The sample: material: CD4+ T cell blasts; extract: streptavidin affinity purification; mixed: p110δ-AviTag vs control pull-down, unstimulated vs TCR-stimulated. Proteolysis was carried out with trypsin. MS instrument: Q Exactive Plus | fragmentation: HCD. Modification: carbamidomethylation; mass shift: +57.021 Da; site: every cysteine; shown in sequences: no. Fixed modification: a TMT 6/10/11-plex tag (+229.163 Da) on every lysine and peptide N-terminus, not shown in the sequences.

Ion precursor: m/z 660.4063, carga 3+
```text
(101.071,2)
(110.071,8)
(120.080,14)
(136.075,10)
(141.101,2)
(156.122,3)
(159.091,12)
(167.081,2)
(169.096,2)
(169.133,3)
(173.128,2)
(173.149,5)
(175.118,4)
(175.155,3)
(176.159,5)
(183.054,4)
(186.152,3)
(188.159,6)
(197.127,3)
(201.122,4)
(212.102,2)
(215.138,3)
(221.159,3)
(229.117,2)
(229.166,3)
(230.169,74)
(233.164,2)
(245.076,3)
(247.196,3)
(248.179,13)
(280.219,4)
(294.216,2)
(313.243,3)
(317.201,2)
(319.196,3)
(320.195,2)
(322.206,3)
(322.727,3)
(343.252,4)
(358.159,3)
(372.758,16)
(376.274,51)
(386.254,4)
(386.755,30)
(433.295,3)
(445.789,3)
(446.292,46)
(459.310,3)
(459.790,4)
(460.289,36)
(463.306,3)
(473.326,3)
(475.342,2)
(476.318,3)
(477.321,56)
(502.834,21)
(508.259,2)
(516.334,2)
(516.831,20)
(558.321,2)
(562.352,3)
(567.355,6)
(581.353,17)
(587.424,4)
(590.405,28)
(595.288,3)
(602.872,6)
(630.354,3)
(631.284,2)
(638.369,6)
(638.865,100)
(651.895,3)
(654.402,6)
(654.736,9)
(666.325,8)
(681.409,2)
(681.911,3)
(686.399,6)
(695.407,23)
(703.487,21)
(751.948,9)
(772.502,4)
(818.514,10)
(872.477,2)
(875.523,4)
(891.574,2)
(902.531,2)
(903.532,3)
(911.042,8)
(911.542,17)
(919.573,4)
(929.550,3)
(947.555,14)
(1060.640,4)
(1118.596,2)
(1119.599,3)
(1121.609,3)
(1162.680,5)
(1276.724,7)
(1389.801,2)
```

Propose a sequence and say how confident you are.
KGQFIEDLITK (99%)

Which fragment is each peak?
101.071 → Q immonium
120.080 → F immonium
197.127 → internal IT-H2O
201.122 → internal DL-CO
215.138 → internal IT
229.117 → internal DL
230.169 → intact tag
245.076 → internal ED
294.216 → b1++
322.727 → b2++
358.159 → internal IED
376.274 → y1
386.755 → b3++
459.310 → y2-H2O
460.289 → b4++
477.321 → y2
516.831 → b5++
581.353 → b6++
587.424 → b1
590.405 → y3
630.354 → b7-NH3++
638.865 → b7++
654.402 → prec-H2O+++
654.736 → prec-NH3+++
686.399 → b8-H2O++
695.407 → b8++
703.487 → y4
751.948 → b9++
772.502 → b3
818.514 → y5
891.574 → a4
919.573 → b4
929.550 → y6-H2O
947.555 → y6
1060.640 → y7
1276.724 → b7
1389.801 → b8

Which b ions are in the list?
b1, b2, b3, b4, b5, b6, b7, b8 and b9.

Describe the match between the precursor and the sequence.
Calc. m/z 660.4097, error -5.1 ppm.